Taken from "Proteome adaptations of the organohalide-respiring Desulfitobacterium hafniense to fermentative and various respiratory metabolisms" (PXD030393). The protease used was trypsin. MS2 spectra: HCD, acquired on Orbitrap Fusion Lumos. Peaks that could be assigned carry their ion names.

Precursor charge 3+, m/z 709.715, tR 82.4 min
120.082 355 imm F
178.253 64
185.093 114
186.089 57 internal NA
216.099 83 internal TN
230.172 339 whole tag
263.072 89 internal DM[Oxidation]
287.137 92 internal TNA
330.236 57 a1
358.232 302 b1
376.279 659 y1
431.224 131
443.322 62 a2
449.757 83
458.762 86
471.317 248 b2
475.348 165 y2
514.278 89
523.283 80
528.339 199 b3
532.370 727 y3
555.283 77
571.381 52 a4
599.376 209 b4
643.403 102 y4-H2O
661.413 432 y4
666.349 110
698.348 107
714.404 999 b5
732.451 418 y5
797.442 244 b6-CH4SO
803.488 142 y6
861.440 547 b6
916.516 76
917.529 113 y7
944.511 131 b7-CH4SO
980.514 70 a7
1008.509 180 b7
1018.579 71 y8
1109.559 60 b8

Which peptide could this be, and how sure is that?
[TMT6plex]-QIGADM[Oxidation]FTTNAAEGVK[TMT6plex] (prob. 99%)

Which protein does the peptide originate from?
Cobalamin B12-binding domain protein (Dhaf_3886, B8FSB4), residues 190 to 205.

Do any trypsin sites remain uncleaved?
No missed cleavages.

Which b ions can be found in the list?
b1, b2, b3, b4, b5, b6, b7 and b8.